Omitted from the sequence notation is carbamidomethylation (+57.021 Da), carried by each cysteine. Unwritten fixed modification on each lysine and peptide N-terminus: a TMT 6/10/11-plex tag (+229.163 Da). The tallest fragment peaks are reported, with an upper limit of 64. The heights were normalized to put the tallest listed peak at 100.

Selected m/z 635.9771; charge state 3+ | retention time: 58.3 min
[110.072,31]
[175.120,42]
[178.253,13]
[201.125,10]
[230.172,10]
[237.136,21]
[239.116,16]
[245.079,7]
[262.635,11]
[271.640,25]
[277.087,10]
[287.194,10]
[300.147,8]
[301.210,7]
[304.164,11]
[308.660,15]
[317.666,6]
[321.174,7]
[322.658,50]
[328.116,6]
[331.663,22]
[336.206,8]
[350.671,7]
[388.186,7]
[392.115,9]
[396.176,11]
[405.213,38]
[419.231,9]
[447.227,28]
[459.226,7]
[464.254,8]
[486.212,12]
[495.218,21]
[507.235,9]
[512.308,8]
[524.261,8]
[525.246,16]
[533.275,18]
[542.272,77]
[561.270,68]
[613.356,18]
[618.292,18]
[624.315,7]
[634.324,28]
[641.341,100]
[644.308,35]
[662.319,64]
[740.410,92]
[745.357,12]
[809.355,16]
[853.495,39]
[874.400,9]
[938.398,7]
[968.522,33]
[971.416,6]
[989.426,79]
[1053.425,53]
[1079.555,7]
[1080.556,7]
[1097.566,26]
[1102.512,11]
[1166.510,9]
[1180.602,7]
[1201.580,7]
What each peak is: 175.120 is y1 | 304.164 is y2 | 405.213 is y3 | 542.272 is y4 | 271.640 is y4(2+) | 641.341 is y5 | 321.174 is y5(2+) | 740.410 is y6 | 853.495 is y7 | 968.522 is y8 | 1097.566 is y9 | 287.194 is b1 | 447.227 is b2 | 561.270 is b3 | 662.319 is b4 | 809.355 is b5 | 938.398 is b6 | 1053.425 is b7 | 1166.510 is b8 | 388.186 is y3-NH3 | 524.261 is y4-H2O | 525.246 is y4-NH3 | 262.635 is y4-H2O(2+) | 624.315 is y5-NH3 | 1079.555 is y9-H2O | 1180.602 is y10-CH4SO | 644.308 is b4-H2O | 745.357 is b5-CH4SO | 874.400 is b6-CH4SO | 989.426 is b7-CH4SO | 1102.512 is b8-CH4SO | 1201.580 is b9-CH4SO | 419.231 is a2 | 533.275 is a3 | 634.324 is a4 | 237.136 is int(VH) | 239.116 is int(HT) | 245.079 is int(ED) | 277.087 is int(M[+15.9949]E) | 336.206 is int(VVH) | 392.115 is int(M[+15.9949]ED) | 110.072 is immonium H | 230.172 is tag ion | 1080.556 is y9-H2O iso1
Best match: GCNTM[+15.9949]EDIVVHTER (confidence 99%)
PTMs: oxidation on M5 | Formula: C74[13C]4H129N22[15N]O28S2 | Precursor mass error: +9.0 ppm | Intensity explained: 81% | Bond coverage: 13 of 13 | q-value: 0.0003 | Measured neutral mass: 1904.909 Da | Peptide ends: one end was not made by the enzyme | Order not shown by the fragments: none

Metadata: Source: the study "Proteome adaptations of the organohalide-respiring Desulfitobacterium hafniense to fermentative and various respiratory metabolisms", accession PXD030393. The sample was taken from Desulfitobacterium hafniense DCB-2. Protease: trypsin. Instrument and fragmentation method: Orbitrap Fusion Lumos, HCD.